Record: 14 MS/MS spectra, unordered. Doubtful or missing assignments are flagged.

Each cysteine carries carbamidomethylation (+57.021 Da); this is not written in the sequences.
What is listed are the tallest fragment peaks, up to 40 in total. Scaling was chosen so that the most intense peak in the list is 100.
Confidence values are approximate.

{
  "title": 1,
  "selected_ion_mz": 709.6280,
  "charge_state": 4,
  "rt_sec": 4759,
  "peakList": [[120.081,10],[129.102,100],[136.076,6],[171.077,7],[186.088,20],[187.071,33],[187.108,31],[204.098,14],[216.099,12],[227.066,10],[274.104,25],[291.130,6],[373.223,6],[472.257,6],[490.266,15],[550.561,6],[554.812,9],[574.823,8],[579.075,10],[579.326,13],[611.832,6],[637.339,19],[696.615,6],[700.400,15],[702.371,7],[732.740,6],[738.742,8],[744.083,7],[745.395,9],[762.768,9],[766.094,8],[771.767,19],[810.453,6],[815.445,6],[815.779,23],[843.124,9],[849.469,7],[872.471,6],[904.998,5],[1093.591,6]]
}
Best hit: DVKFFPFKVVEKNSKPHVSVMTSQG
Est. probability: 90%
Modifications: none; Theoretical neutral mass: 2834.4789 Da; Bond coverage: 8 of 24; Precursor neutral mass: 2834.483 Da; Order taken from the database: D1-F4, P6-V9, V10-S19, Q24-G25
Interpreted peaks:
120.081 immonium F
186.088 y2-18
187.071 y2-17
187.108 a2
204.098 y2
274.104 y3-17
291.130 y3
373.223 internal PFK
472.257 b4-18
490.266 b4
554.812 b9(2+)
637.339 b5
700.400 internal PFKVVE
738.742 b19(3+)
771.767 b20(3+)
815.445 b21(3+)

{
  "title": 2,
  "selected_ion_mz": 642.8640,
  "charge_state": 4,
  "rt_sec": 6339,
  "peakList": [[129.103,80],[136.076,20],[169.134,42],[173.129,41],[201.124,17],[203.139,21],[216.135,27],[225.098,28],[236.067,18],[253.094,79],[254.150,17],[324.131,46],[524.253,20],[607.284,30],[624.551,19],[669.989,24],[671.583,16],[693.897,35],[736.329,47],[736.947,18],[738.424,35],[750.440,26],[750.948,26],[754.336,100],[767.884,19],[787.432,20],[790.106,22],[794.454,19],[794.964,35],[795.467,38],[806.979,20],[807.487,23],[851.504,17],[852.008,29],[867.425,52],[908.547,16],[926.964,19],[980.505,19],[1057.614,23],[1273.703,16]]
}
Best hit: DHASLTELLLSKDTELKKTLELA
Est. probability: 90%
Modifications: none; Theoretical neutral mass: 2567.4058 Da; Bond coverage: 8 of 22; Source protein: Mediator of RNA polymerase II transcription subunit 4 (LOC113496803, A0A7E5VUE4); Precursor neutral mass: 2567.427 Da; Order taken from the database: D1-H2, S4-L5, T6-E7, S11-E21, L22-A23
Interpreted peaks:
173.129 internal SL-28
201.124 internal SL
203.139 y2
216.135 internal SK
225.098 a2
253.094 b2
324.131 b3
524.253 b5
607.284 b6-18
736.329 b7-18
738.424 y13(2+)
754.336 b7
794.964 y14(2+)
795.467 y14(2+) M+1
851.504 y15(2+)
852.008 y15(2+) M+1
867.425 b8
980.505 b9

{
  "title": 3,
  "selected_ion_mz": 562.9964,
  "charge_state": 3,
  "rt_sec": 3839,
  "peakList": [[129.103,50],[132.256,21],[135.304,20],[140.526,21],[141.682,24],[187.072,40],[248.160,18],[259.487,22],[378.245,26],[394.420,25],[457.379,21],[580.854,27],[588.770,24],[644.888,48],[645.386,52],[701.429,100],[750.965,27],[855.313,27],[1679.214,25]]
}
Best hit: DAVLQAHVLRGPRALA
Est. probability: 90%
Modifications: none; Theoretical neutral mass: 1685.9689 Da; Bond coverage: 4 of 15; Source protein: Telomerase-binding protein EST1A isoform X1 (LOC113506987, A0A7E5WZL5); Precursor neutral mass: 1685.967 Da; Order taken from the database: D1-A2, A6-A16
Interpreted peaks:
187.072 b2
580.854 y11(2+)
644.888 y12(2+)
645.386 y12(2+) M+1
701.429 y13(2+)
750.965 y14(2+)

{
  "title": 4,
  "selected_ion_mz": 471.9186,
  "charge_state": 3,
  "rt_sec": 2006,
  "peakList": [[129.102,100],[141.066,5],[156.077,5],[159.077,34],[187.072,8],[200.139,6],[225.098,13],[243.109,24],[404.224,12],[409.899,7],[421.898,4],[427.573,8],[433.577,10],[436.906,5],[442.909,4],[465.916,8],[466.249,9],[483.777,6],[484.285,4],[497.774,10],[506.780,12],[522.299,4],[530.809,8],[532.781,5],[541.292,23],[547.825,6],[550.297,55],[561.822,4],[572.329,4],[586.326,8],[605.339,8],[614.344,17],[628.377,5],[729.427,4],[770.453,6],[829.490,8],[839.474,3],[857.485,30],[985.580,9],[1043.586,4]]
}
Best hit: DAKSSARILTQHS
Est. probability: 90%
Modifications: none; Theoretical neutral mass: 1412.7372 Da; Bond coverage: 6 of 12; Source protein: RuvB-like helicase (LOC113495045, A0A7E5VM91); Precursor neutral mass: 1412.734 Da; Order taken from the database: S5-T10, H12-S13
Interpreted peaks:
159.077 a2
187.072 b2
200.139 internal AK
225.098 y2-18
243.109 y2
409.899 y11(3+)
433.577 y12(3+)
465.916 precursor-18(3+)
466.249 precursor-17(3+)
497.774 y9-18(2+)
506.780 y9(2+)
522.299 b10(2+)
541.292 y10-18(2+)
550.297 y10(2+)
586.326 b11(2+)
605.339 y11-18(2+)
614.344 y11(2+)
1043.586 b10

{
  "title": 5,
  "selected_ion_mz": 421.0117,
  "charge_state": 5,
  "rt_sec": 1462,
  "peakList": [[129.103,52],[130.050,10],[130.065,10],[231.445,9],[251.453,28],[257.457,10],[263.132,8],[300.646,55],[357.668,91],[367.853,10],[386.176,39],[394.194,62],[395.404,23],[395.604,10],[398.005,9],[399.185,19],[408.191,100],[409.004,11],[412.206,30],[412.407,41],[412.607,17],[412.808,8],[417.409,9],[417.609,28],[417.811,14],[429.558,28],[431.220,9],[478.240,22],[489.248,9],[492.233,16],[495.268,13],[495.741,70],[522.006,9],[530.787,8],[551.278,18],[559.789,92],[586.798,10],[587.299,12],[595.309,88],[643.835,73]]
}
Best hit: DRRGDNTPAKAERRSWGE
Est. probability: 90%
Modifications: none; Theoretical neutral mass: 2100.0209 Da; Bond coverage: 7 of 17; Precursor neutral mass: 2100.022 Da; Order taken from the database: R2-D5, A11-E18
Interpreted peaks:
130.050 y1-18
300.646 b5(2+)
357.668 b6(2+)
398.005 y17(5+)
399.185 b7-18(2+)
408.191 b7(2+)
417.409 precursor-18(5+)
417.609 precursor-17(5+)
417.811 precursor-17(5+) M+1
429.558 y11(3+)
492.233 b9(2+)
495.741 y8(2+)
551.278 y9-17(2+)
559.789 y9(2+)
586.798 y10-17(2+)
587.299 y10-17(2+) M+1
595.309 y10(2+)
643.835 y11(2+)

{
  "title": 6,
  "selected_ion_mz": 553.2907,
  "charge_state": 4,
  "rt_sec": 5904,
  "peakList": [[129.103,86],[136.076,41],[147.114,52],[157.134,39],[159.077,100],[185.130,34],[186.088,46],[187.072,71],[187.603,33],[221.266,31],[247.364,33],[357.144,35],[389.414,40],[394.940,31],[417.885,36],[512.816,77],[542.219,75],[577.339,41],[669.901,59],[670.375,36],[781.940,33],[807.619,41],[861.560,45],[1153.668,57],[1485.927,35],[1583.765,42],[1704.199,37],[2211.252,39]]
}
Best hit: DAQSSAAQNALEYLKIMTKK
Est. probability: 90%
Modifications: none; Theoretical neutral mass: 2209.1413 Da; Bond coverage: 5 of 19; Source protein: Interferon-inducible double-stranded RNA-dependent protein kinase activator A homolog isoform X1 (LOC113498572, A0A7E5W1E9); Precursor neutral mass: 2209.134 Da; Order taken from the database: D1-A2, Q3-L11, L14-K19
Interpreted peaks:
129.103 y1-18
136.076 immonium Y
147.114 y1
157.134 internal AL-28
159.077 a2
185.130 internal AL
186.088 internal NA
187.072 b2
512.816 y8(2+)
542.219 b6-18
577.339 y9(2+)
781.940 y13-17(2+)
861.560 y7
1153.668 y9

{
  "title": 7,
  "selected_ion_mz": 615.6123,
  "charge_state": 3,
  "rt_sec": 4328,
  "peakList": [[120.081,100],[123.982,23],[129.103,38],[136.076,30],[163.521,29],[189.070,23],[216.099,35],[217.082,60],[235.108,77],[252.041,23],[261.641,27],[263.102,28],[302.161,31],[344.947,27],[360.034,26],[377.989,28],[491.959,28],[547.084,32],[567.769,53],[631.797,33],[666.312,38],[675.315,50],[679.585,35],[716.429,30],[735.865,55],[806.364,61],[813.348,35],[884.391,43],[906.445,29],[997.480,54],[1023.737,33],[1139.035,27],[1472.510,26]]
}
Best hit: DFNDHALAIHAGSFDQS
Est. probability: 99%
Modifications: none; Theoretical neutral mass: 1843.8125 Da; Bond coverage: 8 of 16; Source protein: Zinc finger protein Xfin-like (LOC113504581, A0A7E5WRG6); Precursor neutral mass: 1843.815 Da; Order taken from the database: D1-F2, N3-L7, A11-G12, F14-D15, Q16-S17
Interpreted peaks:
120.081 immonium F
216.099 y2-18
217.082 y2-17
235.108 a2
263.102 b2
567.769 b10(2+)
631.797 b12(2+)
666.312 b13-18(2+)
675.315 b13(2+)
806.364 b15(2+)
813.348 b7
884.391 b8
997.480 b9

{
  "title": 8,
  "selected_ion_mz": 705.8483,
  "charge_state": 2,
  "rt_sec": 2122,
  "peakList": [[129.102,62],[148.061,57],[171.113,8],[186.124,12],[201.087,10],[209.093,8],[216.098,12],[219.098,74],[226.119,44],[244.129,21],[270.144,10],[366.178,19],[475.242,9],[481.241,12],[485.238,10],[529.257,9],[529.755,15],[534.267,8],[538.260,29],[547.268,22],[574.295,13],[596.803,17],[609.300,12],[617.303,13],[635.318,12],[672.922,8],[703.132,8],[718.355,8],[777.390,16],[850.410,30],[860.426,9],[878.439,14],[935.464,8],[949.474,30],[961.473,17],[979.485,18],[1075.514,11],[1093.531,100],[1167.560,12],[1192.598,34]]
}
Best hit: DKPGPNPATTNVAE
Est. probability: 99%
Modifications: none; Theoretical neutral mass: 1409.6787 Da; Bond coverage: 8 of 13; Source protein: Eukaryotic translation initiation factor 3 subunit G (LOC113494963, A0A7E5VLY5); Precursor neutral mass: 1409.682 Da; Order taken from the database: D1-K2, P3-N6, P7-A8
Interpreted peaks:
148.061 y1
171.113 internal VA
201.087 y2-18
216.098 internal TN
219.098 y2
226.119 b2-18
244.129 b2
270.144 internal PAT
366.178 internal PGPN
481.241 b10-18(2+)
485.238 internal PATTN
534.267 internal PGPNPA
538.260 b11-18(2+)
547.268 b11(2+)
596.803 b12(2+)
609.300 b6
777.390 b8
860.426 b9-18
878.439 b9
961.473 b10-18
979.485 b10
1075.514 b11-18
1093.531 b11
1167.560 y12
1192.598 b12

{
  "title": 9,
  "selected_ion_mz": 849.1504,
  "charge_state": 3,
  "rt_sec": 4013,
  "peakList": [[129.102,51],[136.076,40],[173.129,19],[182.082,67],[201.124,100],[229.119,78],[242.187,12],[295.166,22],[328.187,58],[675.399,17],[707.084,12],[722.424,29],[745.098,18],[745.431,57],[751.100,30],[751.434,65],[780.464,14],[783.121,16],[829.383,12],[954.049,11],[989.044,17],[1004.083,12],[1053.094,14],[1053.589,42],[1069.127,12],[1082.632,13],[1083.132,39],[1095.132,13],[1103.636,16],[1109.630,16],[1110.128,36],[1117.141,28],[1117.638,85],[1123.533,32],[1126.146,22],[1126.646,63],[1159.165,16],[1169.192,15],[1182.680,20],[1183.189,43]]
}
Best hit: DIVIKNLEKIKKPRSSNAESLY
Est. probability: 90%
Modifications: none; Theoretical neutral mass: 2544.4275 Da; Bond coverage: 8 of 21; Source protein: Proteasome activator complex subunit 3 isoform X1 (LOC113498463, A0A7E5W0X8); Precursor neutral mass: 2544.429 Da; Order taken from the database: D1-I2, N6-K12, P13-E19
Interpreted peaks:
136.076 immonium Y
182.082 y1
201.124 a2
229.119 b2
242.187 internal IK
295.166 y2
328.187 b3
989.044 y17(2+)
1053.094 y18(2+)
1082.632 b19(2+)
1109.630 y19(2+)
1110.128 y19(2+) M+1
1117.141 b20-18(2+)
1117.638 b20-17(2+)
1123.533 y10
1126.146 b20(2+)
1159.165 y20(2+)
1182.680 b21(2+)
1183.189 b21(2+) M+1

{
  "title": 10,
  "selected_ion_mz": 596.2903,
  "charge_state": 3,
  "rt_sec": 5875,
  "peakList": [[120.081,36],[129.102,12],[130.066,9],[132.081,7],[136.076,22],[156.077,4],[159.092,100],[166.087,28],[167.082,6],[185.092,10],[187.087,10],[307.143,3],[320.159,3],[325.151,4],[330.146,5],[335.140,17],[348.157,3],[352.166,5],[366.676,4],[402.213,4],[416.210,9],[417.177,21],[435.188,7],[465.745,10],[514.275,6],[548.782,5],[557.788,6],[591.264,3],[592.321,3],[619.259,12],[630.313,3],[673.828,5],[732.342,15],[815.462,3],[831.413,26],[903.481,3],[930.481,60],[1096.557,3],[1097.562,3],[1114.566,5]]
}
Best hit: DQTHHIVVPSYSAWF
Est. probability: 99%
Modifications: none; Theoretical neutral mass: 1785.8475 Da; Bond coverage: 8 of 14; Source protein: SWI/SNF complex subunit SMARCC2 (LOC113499562, A0A7E5W5W6); Precursor neutral mass: 1785.849 Da; Order taken from the database: D1-H5, Y11-A13
Interpreted peaks:
120.081 immonium F
136.076 immonium Y
159.092 immonium W
166.087 y1
167.082 internal PS-18
185.092 internal PS
330.146 internal PSY-18
348.157 internal PSY
352.166 y2
366.676 b6(2+)
416.210 b7(2+)
435.188 internal PSYS
465.745 b8(2+)
514.275 b9(2+)
548.782 b10-18(2+)
557.788 b10(2+)
591.264 a5
619.259 b5
630.313 b11-18(2+)
673.828 b12-18(2+)
732.342 b6
831.413 b7
930.481 b8
1096.557 b10-18
1097.562 b10-18 M+1
1114.566 b10

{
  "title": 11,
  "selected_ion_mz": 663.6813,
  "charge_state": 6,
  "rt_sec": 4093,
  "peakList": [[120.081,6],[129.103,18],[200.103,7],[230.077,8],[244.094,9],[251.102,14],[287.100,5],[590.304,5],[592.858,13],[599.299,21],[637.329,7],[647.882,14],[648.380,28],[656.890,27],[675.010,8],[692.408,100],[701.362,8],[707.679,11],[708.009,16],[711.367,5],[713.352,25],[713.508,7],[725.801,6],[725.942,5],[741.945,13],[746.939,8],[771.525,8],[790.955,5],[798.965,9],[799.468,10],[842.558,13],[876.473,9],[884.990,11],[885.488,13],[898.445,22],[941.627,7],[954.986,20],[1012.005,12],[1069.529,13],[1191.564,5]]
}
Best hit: DYKLKCVFESPRGTNLNDAGDNVAQNEVAKKRVAVA
Est. probability: 90%
Modifications: only the fixed ones; Theoretical neutral mass: 3976.0225 Da; Bond coverage: 14 of 35; Source protein: Vesicle-associated membrane protein/synaptobrevin-binding protein isoform X1 (LOC113494037, A0A7E5VI16); Precursor neutral mass: 3976.044 Da; Order taken from the database: D1-K5, C6-N15, G20-D21, N26-E27, K30-A36
Interpreted peaks:
120.081 immonium F
200.103 internal AQ
230.077 internal ND
244.094 internal NE
251.102 a2
287.100 internal GDN
592.858 y11(2+)
599.299 b15(3+)
647.882 y12-18(2+)
648.380 b5
656.890 y12(2+)
675.010 b17(3+)
692.408 y13(2+)
713.352 b18(3+)
741.945 y14(2+)
771.525 y7
798.965 y15(2+)
799.468 y15(2+) M+1
842.558 y8
876.473 y17-17(2+)
884.990 y17(2+)
885.488 y17(2+) M+1
898.445 b15(2+)
941.627 y9
954.986 b16(2+)
1012.005 b17(2+)
1069.529 b18(2+)

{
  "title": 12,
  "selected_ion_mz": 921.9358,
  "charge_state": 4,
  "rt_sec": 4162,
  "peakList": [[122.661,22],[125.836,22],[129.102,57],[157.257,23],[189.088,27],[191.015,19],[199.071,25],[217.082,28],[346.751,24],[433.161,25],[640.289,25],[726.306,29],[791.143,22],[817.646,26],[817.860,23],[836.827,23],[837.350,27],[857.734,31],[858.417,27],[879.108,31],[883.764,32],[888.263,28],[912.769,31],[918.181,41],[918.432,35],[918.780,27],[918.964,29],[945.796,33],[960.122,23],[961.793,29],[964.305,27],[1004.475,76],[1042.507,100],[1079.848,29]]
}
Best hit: DTDTQLQEALAKARSSAATTSSGDGKQESEASRQC
Est. probability: 90%
Modifications: only the fixed ones; Theoretical neutral mass: 3683.6929 Da; Bond coverage: 9 of 34; Source protein: Rab GTPase-binding effector protein 1 isoform X1 (LOC113502180, A0A7E5WFD3); Precursor neutral mass: 3683.714 Da; Order taken from the database: D1-T2, D3-T4, Q5-L6, A9-S16, A17-S22, G23-D24, G25-E28, S29-C35
Interpreted peaks:
189.088 a2
199.071 b2-18
217.082 b2
433.161 b4
640.289 y11(2+)
726.306 y13(2+)
837.350 y7
858.417 b16(2+)
918.780 y27(3+)
961.793 y28(3+)
1004.475 y29(3+)

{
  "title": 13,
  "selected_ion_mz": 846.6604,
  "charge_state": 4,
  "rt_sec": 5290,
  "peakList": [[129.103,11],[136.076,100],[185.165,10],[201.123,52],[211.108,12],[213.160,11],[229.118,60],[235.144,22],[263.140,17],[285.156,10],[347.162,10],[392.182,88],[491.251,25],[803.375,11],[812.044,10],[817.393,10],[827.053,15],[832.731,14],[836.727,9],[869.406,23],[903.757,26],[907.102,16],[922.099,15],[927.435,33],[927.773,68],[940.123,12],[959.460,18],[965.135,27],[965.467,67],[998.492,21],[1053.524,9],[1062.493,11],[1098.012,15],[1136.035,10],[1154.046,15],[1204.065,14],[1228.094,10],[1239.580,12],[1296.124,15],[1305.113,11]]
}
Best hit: DLYVLATGYSGQLRNKGPNMMRESDFHQVG
Est. probability: 60%
Precursor neutral mass: 3382.612 Da
Interpreted peaks:
136.076 immonium Y
185.165 internal VL-28
201.123 a2
211.108 b2-18
213.160 internal VL
229.118 b2
235.144 internal YV-28
263.140 internal YV
285.156 y3-18
392.182 b3
491.251 b4
903.757 y24(3+)
927.435 y25(3+)
927.773 y25(3+) M+1
965.135 y26(3+)
965.467 y26(3+) M+1

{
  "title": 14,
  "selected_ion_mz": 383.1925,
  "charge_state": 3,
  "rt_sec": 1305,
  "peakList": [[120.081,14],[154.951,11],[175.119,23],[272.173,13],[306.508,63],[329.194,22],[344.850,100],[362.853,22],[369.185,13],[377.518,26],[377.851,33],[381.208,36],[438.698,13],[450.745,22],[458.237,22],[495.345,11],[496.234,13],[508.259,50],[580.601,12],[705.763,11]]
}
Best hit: DDRFREGPR
Est. probability: 99%
Modifications: none; Theoretical neutral mass: 1146.5530 Da; Bond coverage: 7 of 8; Source protein: Eukaryotic translation initiation factor 3 subunit A (LOC113502878, A0A7E5WI27); Precursor neutral mass: 1146.556 Da; Order taken from the database: F4-R5
Interpreted peaks:
120.081 immonium F
175.119 y1
272.173 y2
306.508 y7(3+)
329.194 y3
344.850 y8(3+)
377.518 precursor-17(3+)
377.851 precursor-17(3+) M+1
381.208 y6(2+)
438.698 b7(2+)
450.745 y7-17(2+)
458.237 y4
508.259 y8-17(2+)

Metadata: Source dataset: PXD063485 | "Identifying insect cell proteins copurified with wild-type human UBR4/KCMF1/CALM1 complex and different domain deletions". Source species: Trichoplusia ni. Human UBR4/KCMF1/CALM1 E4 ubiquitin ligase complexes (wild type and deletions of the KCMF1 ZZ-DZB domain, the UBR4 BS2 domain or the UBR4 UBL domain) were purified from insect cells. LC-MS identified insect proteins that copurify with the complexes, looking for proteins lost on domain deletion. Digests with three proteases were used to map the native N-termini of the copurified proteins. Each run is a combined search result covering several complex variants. Conditions of this sample: strain: High Five cells; material: purified recombinant human UBR4/KCMF1/CALM1 complex with copurified insect proteins; extract: HisTrap affinity and size-exclusion purification. The protease used was Asp-N. Peptides were fragmented with HCD and the spectra were recorded on Orbitrap Exploris 480.